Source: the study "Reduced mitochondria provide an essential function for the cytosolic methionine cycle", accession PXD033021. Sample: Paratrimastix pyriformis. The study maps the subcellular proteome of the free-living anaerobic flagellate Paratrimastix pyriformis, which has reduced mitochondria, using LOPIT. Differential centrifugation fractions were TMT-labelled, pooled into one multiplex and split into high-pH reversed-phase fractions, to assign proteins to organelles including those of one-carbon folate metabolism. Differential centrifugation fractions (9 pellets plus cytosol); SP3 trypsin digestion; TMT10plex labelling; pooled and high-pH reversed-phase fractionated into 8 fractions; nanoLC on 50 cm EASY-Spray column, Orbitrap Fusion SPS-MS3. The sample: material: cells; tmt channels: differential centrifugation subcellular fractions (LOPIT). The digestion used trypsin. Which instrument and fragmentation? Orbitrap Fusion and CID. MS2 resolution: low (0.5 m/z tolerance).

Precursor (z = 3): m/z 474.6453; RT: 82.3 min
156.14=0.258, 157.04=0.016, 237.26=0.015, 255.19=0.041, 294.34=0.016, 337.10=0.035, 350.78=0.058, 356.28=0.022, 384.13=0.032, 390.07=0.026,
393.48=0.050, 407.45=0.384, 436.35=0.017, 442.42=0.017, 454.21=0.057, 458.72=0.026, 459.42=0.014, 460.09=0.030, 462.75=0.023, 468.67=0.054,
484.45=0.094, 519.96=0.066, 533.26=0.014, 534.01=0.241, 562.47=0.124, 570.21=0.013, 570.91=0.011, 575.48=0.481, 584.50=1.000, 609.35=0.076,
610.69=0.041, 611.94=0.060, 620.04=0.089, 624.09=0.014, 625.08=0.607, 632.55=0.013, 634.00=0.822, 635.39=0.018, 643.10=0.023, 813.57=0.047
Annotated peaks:
584.50 → b7++
634.00 → b8++
625.08 → b8-H2O++
575.48 → b7-H2O++
407.45 → b3++
156.14 → y1+
534.01 → b6++
484.45 → b5++
609.35 → y6+
350.78 → b2++
813.57 → b3+
255.19 → y2+
356.28 → y3+
Possible peptides:
1) (tmt)-K(tmt)LLPGVTVH (prob. 99%)
Modifications: a TMT 6/10/11-plex tag on the N-terminus and a TMT 6/10/11-plex tag on K1; Calculated monoisotopic mass: 1420.9172 Da; Precursor error: -2.2 ppm; Intensity explained: 82%; Cleavages seen: 6 of 8; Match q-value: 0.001; Protein: Phosphoglycerate kinase (PGK, A0SNX2); Position in protein: 83-91; Neutral mass: 1420.914 Da; Termini: one end was not made by the enzyme